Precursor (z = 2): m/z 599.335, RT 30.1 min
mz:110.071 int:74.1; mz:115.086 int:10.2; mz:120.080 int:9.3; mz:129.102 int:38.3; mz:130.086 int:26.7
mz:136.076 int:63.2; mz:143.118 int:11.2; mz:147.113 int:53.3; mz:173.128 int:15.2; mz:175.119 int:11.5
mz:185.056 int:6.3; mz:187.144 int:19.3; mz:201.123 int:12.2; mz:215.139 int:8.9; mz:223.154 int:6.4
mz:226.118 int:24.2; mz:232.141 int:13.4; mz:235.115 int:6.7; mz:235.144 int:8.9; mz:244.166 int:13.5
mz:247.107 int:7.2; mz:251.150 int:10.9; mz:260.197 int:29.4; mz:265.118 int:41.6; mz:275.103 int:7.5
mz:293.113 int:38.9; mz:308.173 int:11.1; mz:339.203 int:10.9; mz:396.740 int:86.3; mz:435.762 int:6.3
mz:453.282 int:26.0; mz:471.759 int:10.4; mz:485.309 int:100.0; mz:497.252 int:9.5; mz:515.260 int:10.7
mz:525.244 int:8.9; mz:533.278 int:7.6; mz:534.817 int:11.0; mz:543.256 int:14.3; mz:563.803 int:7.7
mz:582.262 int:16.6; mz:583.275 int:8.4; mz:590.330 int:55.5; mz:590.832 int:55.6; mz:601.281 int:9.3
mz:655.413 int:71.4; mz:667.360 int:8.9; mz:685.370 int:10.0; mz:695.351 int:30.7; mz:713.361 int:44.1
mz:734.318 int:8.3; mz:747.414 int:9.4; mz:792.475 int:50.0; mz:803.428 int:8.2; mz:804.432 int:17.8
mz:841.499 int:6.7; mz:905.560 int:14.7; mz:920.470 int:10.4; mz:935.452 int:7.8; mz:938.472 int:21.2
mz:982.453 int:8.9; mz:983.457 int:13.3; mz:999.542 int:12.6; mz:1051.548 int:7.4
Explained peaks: {"y1": 147.113, "y2": 260.197, "y4": 485.309, "y6": 655.413, "y7": 792.475, "y7++": 396.740, "y8": 905.560, "y8++": 453.282, "y9++": 534.817, "b2": 293.113, "b4": 543.256, "b6": 713.361, "b8": 938.472, "b9": 1051.548, "y1-H2O": 129.102, "y1-NH3": 130.086, "b2-H2O": 275.103, "b4-H2O": 525.244, "b5-H2O": 582.262, "b6-H2O": 695.351, "b8-H2O": 920.470, "a2": 265.118, "a4": 515.260, "a6": 685.370, "precursor-H2O++": 590.330, "LH-CO internal": 223.154, "PQ internal": 226.118, "LH internal": 251.150, "LHG internal": 308.173, "IPQ internal": 339.203, "immonium H": 110.071, "immonium Y": 136.076, "precursor-H2O++ M+1": 590.832}
Peptide matches:
  EYLHGIPQLK	99%
Mods: none
Elemental formula: C56H88N14O15
Intensity explained: 77%
Bonds covered: 7 of 9
Residues the ladder does not order: G5-I6, P7-Q8

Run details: The sample under study is from Scophthalmus maximus. Digest: trypsin. Instrument and fragmentation method: Q Exactive HF, HCD.